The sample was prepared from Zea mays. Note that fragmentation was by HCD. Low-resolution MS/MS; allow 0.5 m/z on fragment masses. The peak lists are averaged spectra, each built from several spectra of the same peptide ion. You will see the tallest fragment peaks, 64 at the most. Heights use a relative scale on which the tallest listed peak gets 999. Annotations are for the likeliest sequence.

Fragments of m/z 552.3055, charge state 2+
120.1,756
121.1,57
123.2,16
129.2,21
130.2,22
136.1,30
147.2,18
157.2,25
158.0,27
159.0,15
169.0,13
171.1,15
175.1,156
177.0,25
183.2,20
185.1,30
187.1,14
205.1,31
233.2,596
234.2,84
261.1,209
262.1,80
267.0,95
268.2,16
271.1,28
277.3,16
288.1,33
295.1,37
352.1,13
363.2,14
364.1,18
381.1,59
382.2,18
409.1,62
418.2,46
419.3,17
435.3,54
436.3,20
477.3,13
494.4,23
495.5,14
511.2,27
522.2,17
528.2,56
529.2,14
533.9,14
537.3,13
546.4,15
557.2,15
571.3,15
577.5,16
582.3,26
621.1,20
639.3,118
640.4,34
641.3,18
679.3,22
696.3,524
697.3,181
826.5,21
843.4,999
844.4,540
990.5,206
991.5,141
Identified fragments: y1 +R 175.1; y2 +I 288.1; y3 +F 435.3; y4 +F 582.3; y5 +G 639.3; y6 +G 696.3; y7 +F 843.4; y8 +F 990.5; b2 +IF 261.1; b5 +FGG 522.2; y1-H2O 157.2; y1-NH3 158.0; y2-NH3 271.1; y3-NH3 418.2; y6-NH3 679.3; y7-NH3 826.5; a2 233.2; immonium F 120.1; y3-NH3 isotope 419.3; y3 isotope 436.3; y5 isotope 640.4; y6 isotope 697.3; y7 isotope 844.4; y8 isotope 991.5
What it could be: {"IFFGGFFIR": 0.99}
PTMs: none
Residues the ladder does not order: none